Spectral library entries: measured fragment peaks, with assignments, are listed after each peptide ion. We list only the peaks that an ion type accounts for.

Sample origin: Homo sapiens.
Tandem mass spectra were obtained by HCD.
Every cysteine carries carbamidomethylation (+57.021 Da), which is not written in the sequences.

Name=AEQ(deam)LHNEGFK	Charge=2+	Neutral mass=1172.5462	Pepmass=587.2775
Mass | Relative intensity | label
102.055 | 231 | immonium E
110.071 | 354 | immonium H
120.081 | 285 | immonium F
129.102 | 551 | y1-H2O
130.086 | 329 | y1-NH3
147.112 | 491 | y1
173.092 | 821 | a2
201.086 | 999 | b2
241.081 | 30 | int. EQ(deam)-H2O
244.092 | 73 | int. NE
251.149 | 82 | int. LH
252.109 | 141 | int. HN
259.092 | 102 | int. EQ(deam)
294.180 | 127 | y2
301.114 | 101 | int. NEG
312.117 | 29 | b3-H2O
330.129 | 362 | b3
351.202 | 177 | y3
363.140 | 59 | int. HNE-H2O
365.191 | 31 | int. LHN
366.176 | 349 | y6++
380.192 | 104 | int. Q(deam)LH
381.151 | 88 | int. HNE
422.718 | 126 | y7++
438.171 | 61 | int. HNEG
462.235 | 44 | y4-H2O
478.234 | 137 | y8-H2O++
480.244 | 175 | y4
487.240 | 65 | y8++
494.234 | 83 | int. Q(deam)LHN
542.754 | 170 | y9-H2O++
551.761 | 66 | y9++
552.279 | 84 | a5
577.259 | 77 | y5-NH3
580.271 | 98 | b5
594.287 | 470 | y5
694.314 | 79 | b6
713.337 | 53 | y6-H2O
714.317 | 59 | y6-NH3
731.345 | 650 | y6
823.356 | 50 | b7
844.430 | 296 | y7
880.378 | 135 | b8
955.458 | 81 | y8-H2O
973.471 | 300 | y8
999.457 | 50 | a9
1027.448 | 33 | b9
Estimated probability: 0.99

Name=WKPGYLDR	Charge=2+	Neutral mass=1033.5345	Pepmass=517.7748
Mass | Relative intensity | label
127.087 | 26 | int. PG-CO
136.076 | 59 | immonium Y
155.082 | 65 | int. PG
158.093 | 19 | y1-NH3
159.092 | 275 | immonium W
175.119 | 275 | y1
273.120 | 17 | y2-NH3
290.148 | 19 | y2
298.155 | 532 | b2-NH3
315.181 | 32 | b2
318.145 | 81 | int. PGY
360.687 | 48 | y6++
386.205 | 11 | y3-NH3
403.233 | 44 | y3
424.735 | 13 | y7++
431.231 | 23 | int. PGYL
546.257 | 40 | int. PGYLD
566.290 | 35 | y4
623.315 | 97 | y5
702.357 | 42 | y6-H2O
720.368 | 999 | y6
Estimated probability: 0.99

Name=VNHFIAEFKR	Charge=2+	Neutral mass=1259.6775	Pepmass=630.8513
Mass | Relative intensity | label
110.072 | 504 | immonium H
120.081 | 132 | immonium F
158.093 | 43 | y1-NH3
175.120 | 427 | y1
197.093 | 19 | b2-NH3
214.119 | 17 | b2
224.115 | 20 | int. NH-CO
252.110 | 121 | int. NH
257.140 | 163 | int. HF-CO
276.172 | 44 | int. FK
285.136 | 220 | int. HF
303.213 | 22 | y2
314.172 | 18 | int. IAE
333.168 | 189 | b3-H2O
334.151 | 308 | b3-NH3
351.179 | 346 | b3
398.221 | 25 | int. HFI
399.178 | 54 | int. NHF
433.255 | 20 | y3-NH3
450.283 | 220 | y3
470.251 | 90 | a4
481.224 | 98 | b4-NH3
498.247 | 105 | b4
524.293 | 265 | y8++
572.802 | 21 | y9-NH3++
579.326 | 99 | y4
581.315 | 64 | y9++
611.330 | 23 | b5
622.335 | 156 | precursor-NH3++
633.335 | 20 | y5-NH3
650.365 | 442 | y5
746.416 | 44 | y6-NH3
763.449 | 999 | y6
794.382 | 16 | b7-NH3
893.497 | 54 | y7-NH3
910.519 | 870 | y7
1047.581 | 129 | y8
Estimated probability: 0.99